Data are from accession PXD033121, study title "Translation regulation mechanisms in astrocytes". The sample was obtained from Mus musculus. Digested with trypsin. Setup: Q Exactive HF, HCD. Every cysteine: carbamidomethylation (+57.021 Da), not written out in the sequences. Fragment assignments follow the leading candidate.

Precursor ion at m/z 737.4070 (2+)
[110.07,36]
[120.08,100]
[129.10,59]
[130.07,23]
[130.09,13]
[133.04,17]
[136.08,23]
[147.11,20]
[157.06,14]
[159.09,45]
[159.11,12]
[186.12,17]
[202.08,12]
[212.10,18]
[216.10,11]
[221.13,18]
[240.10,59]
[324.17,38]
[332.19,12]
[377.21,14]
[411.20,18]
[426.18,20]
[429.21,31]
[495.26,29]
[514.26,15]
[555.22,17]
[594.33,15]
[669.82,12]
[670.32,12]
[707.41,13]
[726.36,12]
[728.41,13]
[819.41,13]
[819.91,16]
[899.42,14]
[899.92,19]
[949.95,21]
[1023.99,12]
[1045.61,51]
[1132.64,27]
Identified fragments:
y1	147.11
y3	332.19
y4	495.26
y5	594.33
y6	707.41
y9	1045.61
y10	1132.64
b1	157.06
b4	429.21
y1-H2O	129.10
y1-NH3	130.09
b3-H2O	324.17
b4-H2O	411.20
prec-H2O^2	728.41
immonium Y	136.08
Top hit: [Formyl]-QGKSPQLLVYNAK (85%)
Calculated mass: 1472.7987 Da; Explained intensity: 40%; Neutral mass: 1472.799 Da; Residues whose order the peaks leave open: G2-K3, P5-L7, N11-A12